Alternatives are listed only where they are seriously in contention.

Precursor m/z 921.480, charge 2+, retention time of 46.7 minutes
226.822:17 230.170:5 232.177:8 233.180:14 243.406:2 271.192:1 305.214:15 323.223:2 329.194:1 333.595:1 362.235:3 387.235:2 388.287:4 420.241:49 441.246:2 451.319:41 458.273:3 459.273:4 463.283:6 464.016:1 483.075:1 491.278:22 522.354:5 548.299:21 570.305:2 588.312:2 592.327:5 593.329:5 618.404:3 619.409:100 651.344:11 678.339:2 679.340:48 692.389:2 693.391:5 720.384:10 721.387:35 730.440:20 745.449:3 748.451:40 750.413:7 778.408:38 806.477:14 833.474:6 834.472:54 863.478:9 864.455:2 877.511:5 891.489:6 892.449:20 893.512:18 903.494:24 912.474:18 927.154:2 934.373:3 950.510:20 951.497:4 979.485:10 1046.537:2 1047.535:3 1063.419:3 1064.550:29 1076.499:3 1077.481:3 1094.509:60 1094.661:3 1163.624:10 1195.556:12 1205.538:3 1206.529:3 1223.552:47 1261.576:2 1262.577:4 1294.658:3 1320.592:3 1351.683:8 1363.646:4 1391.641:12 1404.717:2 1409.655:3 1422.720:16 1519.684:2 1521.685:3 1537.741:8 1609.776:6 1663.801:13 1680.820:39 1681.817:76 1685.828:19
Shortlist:
#1 [+304.2071]-DAGMVNSDEPAK[+304.2071], probability 99%
Formula: C65[13C]14H130N16[15N]4O27S; Theoretical neutral mass: 1840.9486 Da; Cleavages seen: 11 of 11; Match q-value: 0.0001; Residues the ladder does not order: none
Fragment annotation: 305.214 -> intact tag, 420.241 -> b_1, 451.319 -> y_1, 463.283 -> a_2, 491.278 -> b_2, 522.354 -> y_2, 548.299 -> b_3, 619.409 -> y_3, 651.344 -> a_4, 679.340 -> b_4, 730.440 -> y_4-18, 748.451 -> y_4, 750.413 -> a_5, 778.408 -> b_5, 863.478 -> y_5, 864.455 -> a_6, 892.449 -> b_6, 912.474 -> prec-18^2+, 950.510 -> y_6, 979.485 -> b_7, 1046.537 -> y_7-18, 1047.535 -> y_7-17, 1064.550 -> y_7, 1076.499 -> b_8-18, 1077.481 -> b_8-17, 1094.509 -> b_8, 1163.624 -> y_8, 1195.556 -> a_9, 1205.538 -> b_9-18, 1206.529 -> b_9-17, 1223.552 -> b_9, 1294.658 -> y_9, 1351.683 -> y_10, 1363.646 -> a_11, 1391.641 -> b_11, 1404.717 -> y_11-18, 1422.720 -> y_11

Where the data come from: The peptides come from proteins digested with trypsin. The data come from Orbitrap Fusion Lumos.